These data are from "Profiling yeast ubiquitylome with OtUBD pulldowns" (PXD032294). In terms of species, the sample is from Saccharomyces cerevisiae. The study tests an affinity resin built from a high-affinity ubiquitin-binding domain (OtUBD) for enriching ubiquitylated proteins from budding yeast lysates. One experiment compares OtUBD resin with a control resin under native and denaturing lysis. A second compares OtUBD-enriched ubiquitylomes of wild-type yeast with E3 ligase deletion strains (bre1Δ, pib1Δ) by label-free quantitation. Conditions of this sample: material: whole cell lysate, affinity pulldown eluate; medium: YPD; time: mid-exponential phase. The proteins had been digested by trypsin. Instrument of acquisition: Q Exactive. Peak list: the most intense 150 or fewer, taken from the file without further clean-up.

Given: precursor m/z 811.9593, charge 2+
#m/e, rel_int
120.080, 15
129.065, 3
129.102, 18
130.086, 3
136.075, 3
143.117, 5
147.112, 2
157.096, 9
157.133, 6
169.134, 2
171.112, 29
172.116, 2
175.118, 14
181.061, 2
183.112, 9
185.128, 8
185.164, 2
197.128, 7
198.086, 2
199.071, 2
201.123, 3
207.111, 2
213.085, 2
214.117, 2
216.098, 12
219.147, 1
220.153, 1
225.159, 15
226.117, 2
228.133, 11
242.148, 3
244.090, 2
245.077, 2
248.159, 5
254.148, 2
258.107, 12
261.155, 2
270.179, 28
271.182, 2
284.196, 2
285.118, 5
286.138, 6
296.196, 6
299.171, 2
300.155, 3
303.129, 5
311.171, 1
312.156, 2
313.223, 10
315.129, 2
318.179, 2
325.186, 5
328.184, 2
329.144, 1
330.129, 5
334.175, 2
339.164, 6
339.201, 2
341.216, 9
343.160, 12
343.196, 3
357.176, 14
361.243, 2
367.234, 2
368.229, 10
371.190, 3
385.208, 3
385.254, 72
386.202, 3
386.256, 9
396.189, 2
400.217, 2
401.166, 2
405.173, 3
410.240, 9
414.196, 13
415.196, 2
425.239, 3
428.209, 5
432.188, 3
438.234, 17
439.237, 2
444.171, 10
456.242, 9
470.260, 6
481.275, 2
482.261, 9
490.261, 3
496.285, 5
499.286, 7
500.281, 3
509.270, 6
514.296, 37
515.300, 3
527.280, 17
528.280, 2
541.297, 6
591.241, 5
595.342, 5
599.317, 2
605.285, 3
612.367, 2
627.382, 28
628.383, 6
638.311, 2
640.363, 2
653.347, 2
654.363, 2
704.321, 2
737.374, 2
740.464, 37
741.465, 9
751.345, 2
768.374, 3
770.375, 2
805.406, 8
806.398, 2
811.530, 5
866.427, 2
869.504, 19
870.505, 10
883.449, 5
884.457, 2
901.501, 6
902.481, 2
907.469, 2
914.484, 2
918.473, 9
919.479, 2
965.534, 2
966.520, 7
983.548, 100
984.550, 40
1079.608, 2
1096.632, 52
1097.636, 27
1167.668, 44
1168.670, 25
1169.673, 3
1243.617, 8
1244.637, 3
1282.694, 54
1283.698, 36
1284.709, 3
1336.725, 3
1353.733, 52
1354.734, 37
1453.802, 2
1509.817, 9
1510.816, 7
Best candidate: IGVADAINELLEPIR, 99%
Elemental formula: C72H123N19O23 | Theoretical neutral mass: 1621.9039 Da | Error: +0.1 ppm | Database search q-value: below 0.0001 | Neutral mass: 1621.904 Da
Fragment annotation: 129.102: internal GV-CO | 143.117: a2 | 157.096: internal GV | 157.133: internal AI-CO | 171.112: b2 | 172.116: b2 13C | 175.118: y1 | 185.128: internal AI | 216.098: internal NE-CO | 228.133: internal IN | 244.090: internal NE | 258.107: internal ADA | 270.179: b3 | 271.182: b3 13C | 286.138: internal VAD | 299.171: internal AIN | 300.155: internal DAI | 313.223: a4 | 339.164: internal INE-H2O | 341.216: b4 | 343.160: internal GVAD | 357.176: internal INE | 368.229: y3-NH3 | 371.190: internal ADAI | 385.254: y3 | 386.256: y3 13C | 414.196: internal DAIN | 415.196: internal DAIN 13C | 428.209: internal AINE | 438.234: b5-H2O | 439.237: b5-H2O 13C | 456.242: b5 | 470.260: internal INEL | 496.285: y4-H2O | 499.286: a6 | 509.270: b6-H2O | 514.296: y4 | 515.300: y4 13C | 527.280: b6 | 528.280: b6 13C | 612.367: a7 | 627.382: y5 | 628.383: y5 13C | 640.363: b7 | 737.374: b8-NH3 | 740.464: y6 | 741.465: y6 13C | 866.427: b9-NH3 | 869.504: y7 | 870.505: y7 13C | 883.449: b9 | 884.457: b9 13C | 965.534: y8-H2O | 966.520: y8-NH3 | 983.548: y8 | 984.550: y8 13C | 1079.608: y9-NH3 | 1096.632: y9 | 1097.636: y9 13C | 1167.668: y10 | 1168.670: y10 13C | 1169.673: y10 13C2 | 1282.694: y11 | 1283.698: y11 13C | 1284.709: y11 13C2 | 1353.733: y12 | 1354.734: y12 13C | 1509.817: y14 | 1510.816: y14 13C